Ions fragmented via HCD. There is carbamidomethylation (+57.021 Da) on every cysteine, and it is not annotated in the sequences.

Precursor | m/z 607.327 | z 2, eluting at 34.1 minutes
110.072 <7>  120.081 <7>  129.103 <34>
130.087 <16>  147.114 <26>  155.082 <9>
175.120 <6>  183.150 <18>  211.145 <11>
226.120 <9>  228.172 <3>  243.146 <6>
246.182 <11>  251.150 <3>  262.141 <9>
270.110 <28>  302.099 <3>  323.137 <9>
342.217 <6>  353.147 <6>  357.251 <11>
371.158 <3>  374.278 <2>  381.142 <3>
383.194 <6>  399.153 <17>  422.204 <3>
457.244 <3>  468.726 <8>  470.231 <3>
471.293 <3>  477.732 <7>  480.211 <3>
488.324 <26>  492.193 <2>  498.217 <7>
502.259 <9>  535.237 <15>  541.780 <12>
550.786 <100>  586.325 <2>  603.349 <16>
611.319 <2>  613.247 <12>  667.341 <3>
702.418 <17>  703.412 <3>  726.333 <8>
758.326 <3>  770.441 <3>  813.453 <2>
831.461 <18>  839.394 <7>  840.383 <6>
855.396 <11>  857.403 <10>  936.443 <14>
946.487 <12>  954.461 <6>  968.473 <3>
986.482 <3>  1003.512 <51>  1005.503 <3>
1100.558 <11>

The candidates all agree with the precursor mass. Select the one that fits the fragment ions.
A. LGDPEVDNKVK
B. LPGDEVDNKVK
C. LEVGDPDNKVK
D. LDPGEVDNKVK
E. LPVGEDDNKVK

The peptide is LPGDEVDNKVK (B). b and y ion matches: 13 for A, 17 for B, 10 for C, 13 for D and 13 for E.

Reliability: near certain
Peak assignments:
- 129.103: y1-H2O
- 130.087: y1-NH3
- 147.114: y1
- 155.082: internal PG
- 183.150: a2
- 211.145: b2
- 228.172: y2-H2O
- 243.146: internal NK
- 246.182: y2
- 270.110: internal PGD
- 302.099: internal GDE
- 342.217: internal NKV
- 357.251: y3-NH3
- 374.278: y3
- 383.194: b4
- 399.153: internal PGDE
- 457.244: internal VDNK
- 471.293: y4-NH3
- 488.324: y4
- 502.259: y9²⁺
- 541.780: y10-H2O²⁺
- 550.786: y10²⁺
- 586.325: y5-NH3
- 603.349: y5
- 613.247: internal PGDEVD
- 702.418: y6
- 726.333: b7
- 813.453: y7-H2O
- 831.461: y7
- 840.383: b8
- 946.487: y8
- 968.473: b9
- 986.482: y9-NH3
- 1003.512: y9
- 1100.558: y10